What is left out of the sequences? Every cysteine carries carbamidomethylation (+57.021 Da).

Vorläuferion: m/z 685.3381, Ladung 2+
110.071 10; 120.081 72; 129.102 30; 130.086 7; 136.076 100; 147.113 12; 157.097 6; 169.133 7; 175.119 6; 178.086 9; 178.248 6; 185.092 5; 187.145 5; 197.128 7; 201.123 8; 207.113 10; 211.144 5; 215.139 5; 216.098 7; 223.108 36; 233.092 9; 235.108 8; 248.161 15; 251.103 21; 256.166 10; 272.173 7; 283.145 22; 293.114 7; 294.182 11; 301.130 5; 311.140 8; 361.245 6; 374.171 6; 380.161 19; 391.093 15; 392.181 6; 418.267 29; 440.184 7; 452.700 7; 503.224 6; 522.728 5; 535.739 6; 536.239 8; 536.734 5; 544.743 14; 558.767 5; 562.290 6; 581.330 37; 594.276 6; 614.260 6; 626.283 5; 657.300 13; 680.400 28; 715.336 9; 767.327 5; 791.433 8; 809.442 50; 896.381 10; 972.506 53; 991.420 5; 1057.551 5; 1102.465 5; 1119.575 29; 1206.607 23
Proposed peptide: YSFYEVYGLTK (0.99)
Mods: none
Molecular formula: C67H92N12O19
Theoretical neutral mass: 1368.6602 Da
Precursor mass error: +1.1 ppm
Intensity explained: 74%
Bond coverage: 10 of 10
Residues whose order the peaks leave open: none
Annotated peaks: 120.08 (Imm-F) | 129.10 (y1-H2O) | 130.09 (y1-NH3) | 136.08 (Imm-Y) | 147.11 (y1) | 187.15 (int(LT-CO)) | 197.13 (int(LT-H2O)) | 207.11 (int(SF-CO)) | 215.14 (int(LT)) | 223.11 (a2) | 233.09 (b2-H2O) | 235.11 (int(SF)) | 248.16 (y2) | 251.10 (b2) | 283.15 (int(FY-CO)) | 293.11 (int(YE)) | 311.14 (int(FY)) | 361.25 (y3) | 374.17 (int(YEV-H2O)) | 380.16 (b3-H2O) | 392.18 (int(YEV)) | 418.27 (y4) | 440.18 (int(FYE)) | 581.33 (y5) | 680.40 (y6) | 791.43 (y7-H2O) | 809.44 (y7) | 972.51 (y8) | 991.42 (b8-H2O) | 1119.58 (y9) | 1206.61 (y10)

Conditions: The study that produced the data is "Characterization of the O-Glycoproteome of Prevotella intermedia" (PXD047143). This sample is of Prevotella intermedia ATCC 25611 = DSM 20706 origin. The sample: strain: ATCC 25611. Cleaved with trypsin. Instrument: Orbitrap Fusion Lumos.